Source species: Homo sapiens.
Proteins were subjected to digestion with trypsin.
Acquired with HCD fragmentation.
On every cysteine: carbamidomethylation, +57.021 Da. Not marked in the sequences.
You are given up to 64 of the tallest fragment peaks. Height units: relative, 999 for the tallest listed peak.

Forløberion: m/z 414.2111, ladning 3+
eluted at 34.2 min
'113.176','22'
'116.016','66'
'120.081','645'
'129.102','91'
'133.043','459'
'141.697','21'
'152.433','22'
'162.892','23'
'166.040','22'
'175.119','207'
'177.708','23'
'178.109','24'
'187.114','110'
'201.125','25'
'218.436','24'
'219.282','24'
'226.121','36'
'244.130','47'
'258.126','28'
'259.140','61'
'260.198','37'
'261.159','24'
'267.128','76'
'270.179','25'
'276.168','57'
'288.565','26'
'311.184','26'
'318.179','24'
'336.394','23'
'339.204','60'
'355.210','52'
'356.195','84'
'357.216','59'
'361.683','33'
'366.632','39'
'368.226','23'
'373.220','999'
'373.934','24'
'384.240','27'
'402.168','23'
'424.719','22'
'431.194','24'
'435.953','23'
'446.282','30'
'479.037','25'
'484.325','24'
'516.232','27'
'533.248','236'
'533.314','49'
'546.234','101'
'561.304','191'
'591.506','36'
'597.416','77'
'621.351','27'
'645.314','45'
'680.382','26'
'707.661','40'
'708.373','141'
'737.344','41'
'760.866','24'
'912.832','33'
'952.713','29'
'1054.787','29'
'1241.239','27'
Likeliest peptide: DKLFGFCPTR
Reliability: very high
Modified residues: only the fixed ones; Precursor error: +3.6 ppm; Bonds covered: 8 of 9; Source protein: Matrix metalloproteinase-9 (MMP9, P14780); Precursor neutral mass: 1239.611 Da
Peaks accounted for: y1 at 175.12, y2 at 276.17, y3 at 373.22, y3^2+ at 187.11, y4 at 533.25, y4^2+ at 267.13, y6 at 737.34, b2 at 244.13, b3 at 357.22, b5 at 561.30, b6 at 708.37, y2-17 at 259.14, y3-18 at 355.21, y3-17 at 356.20, y3-18^2+ at 178.11, y4-18^2+ at 258.13, b2-18 at 226.12, b3-18 at 339.20, a6 at 680.38, LF internal at 261.16, LFG internal at 318.18, immonium F at 120.08, immonium C(cam) at 133.04